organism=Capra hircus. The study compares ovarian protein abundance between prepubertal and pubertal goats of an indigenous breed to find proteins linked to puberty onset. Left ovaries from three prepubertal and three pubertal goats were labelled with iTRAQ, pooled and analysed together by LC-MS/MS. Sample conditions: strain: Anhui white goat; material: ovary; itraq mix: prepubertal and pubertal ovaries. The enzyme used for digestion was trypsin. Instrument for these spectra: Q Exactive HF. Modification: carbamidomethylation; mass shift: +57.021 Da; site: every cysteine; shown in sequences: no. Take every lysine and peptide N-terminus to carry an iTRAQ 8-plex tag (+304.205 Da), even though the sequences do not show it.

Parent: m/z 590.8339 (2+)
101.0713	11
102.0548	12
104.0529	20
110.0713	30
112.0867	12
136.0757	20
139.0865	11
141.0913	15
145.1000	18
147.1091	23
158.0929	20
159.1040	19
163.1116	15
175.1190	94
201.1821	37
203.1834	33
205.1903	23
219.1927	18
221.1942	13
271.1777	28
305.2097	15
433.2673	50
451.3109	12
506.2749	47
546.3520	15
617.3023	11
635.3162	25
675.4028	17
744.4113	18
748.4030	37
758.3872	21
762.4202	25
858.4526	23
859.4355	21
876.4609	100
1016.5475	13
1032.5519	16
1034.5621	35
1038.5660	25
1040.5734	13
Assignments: 175.1190 is y1 | 506.2749 is y4 | 635.3162 is y5 | 748.4030 is y6 | 433.2673 is b1 | 546.3520 is b2 | 675.4028 is b3 | 762.4202 is b4 | 158.0929 is y1-NH3 | 271.1777 is y2-NH3 | 617.3023 is y5-H2O | 744.4113 is b4-H2O | 876.4609 is b5-NH3 | 101.0713 is Q immonium | 102.0548 is E immonium | 104.0529 is M immonium | 112.0867 is R-NH3 immonium | 305.2097 is cleaved tag
First choice: QLESMIR [0.95]
PTMs: only the fixed ones
Intensity explained: 55%
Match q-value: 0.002
Observed mass: 1179.653 Da